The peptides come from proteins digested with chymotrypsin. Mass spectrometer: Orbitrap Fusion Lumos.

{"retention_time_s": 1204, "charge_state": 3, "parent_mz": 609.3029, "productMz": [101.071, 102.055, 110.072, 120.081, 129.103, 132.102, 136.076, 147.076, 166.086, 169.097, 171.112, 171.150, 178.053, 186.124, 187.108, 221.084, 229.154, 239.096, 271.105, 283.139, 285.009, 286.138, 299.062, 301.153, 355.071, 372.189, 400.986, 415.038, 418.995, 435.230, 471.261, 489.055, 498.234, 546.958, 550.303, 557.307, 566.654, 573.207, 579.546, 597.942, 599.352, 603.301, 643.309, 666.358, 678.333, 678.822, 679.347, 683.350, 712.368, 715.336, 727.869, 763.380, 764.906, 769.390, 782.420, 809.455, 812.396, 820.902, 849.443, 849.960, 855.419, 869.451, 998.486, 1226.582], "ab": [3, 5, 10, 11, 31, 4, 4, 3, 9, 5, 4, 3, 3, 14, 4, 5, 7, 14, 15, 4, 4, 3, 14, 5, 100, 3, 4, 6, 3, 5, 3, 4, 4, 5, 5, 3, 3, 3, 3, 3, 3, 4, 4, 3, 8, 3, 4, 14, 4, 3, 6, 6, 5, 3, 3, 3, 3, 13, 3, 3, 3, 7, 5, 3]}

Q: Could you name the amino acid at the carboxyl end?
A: Aspartate, i.e. D.

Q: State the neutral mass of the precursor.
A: 1824.887 Da, which is the difference m/z − 1.00728 multiplied by 3.

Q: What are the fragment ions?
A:
mz,ion
271.105,y_2
498.234,y_5
683.350,y_7
782.420,y_8
869.451,y_9
435.230,y_9^2+
998.486,y_10
678.333,y_13^2+
727.869,y_14^2+
763.380,y_15^2+
820.902,y_16^2+
186.124,b_2
301.153,b_3
372.189,b_4
471.261,b_5
715.336,b_7
812.396,y_16-17^2+
169.097,b_2-17
283.139,b_3-18
769.390,b_16-18^2+
603.301,precursor-18^3+
102.055,Imm-E
110.072,Imm-H

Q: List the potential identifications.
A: {"GKDAVEDLESVGKGAVHD": 0.99}

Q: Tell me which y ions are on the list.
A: y2, y5, y7, y8, y9, y10, y13, y14, y15 and y16.

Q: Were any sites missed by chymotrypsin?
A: The missed-cleavage count is 1, with no cut after L8.

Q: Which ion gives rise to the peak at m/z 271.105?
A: m/z: 271.105 | Ion: y_2 | Description: the last 2 residues (HD), charge 1+